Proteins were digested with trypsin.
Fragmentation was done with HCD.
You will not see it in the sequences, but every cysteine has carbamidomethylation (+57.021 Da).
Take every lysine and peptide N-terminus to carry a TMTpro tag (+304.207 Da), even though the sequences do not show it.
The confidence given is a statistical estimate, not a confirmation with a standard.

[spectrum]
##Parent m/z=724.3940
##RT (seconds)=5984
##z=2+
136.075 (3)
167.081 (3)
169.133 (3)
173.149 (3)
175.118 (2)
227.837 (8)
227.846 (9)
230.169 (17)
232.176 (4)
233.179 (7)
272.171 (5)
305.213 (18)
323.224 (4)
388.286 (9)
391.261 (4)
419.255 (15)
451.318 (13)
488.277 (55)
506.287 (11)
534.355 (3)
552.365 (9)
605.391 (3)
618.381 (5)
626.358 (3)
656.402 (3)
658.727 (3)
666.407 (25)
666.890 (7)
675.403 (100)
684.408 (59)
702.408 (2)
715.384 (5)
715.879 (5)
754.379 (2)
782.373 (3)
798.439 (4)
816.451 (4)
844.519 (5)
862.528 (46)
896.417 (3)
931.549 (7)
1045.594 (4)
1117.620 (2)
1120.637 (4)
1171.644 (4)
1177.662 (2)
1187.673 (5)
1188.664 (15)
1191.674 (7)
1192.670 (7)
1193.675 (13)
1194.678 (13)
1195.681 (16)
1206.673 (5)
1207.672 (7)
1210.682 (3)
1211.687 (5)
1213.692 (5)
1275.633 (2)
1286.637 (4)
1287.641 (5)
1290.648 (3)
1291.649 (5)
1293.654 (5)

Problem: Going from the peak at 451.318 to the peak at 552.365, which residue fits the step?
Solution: For a gap of 101.047, the match is threonine (T), with residue mass 101.048.

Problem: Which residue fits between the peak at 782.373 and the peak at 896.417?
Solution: A difference of 114.044 is observed; it matches asparagine (N), residue mass 114.043.

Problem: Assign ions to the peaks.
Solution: 451.318 (y1), 552.365 (y2), 666.407 (y3), 862.528 (y5), 419.255 (b1), 782.373 (b4), 896.417 (b5), 534.355 (y2-18), 844.519 (y5-18), 931.549 (y6-98), 488.277 (b2-98), 798.439 (b5-98), 391.261 (a1), 754.379 (a4), 675.403 (p-98^2+), 715.384 (p-18^2+), 715.879 (p-17^2+), 305.213 (intact tag)

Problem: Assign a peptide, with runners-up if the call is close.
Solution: NS[Phospho]PVNTK
Conf.: very high

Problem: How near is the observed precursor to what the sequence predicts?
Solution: Compared with the calculated m/z (724.3937), the error amounts to +0.4 ppm.

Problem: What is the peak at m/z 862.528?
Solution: Peak m/z 862.528 -> y5: the last 5 residues (PVNTK), charge 1+.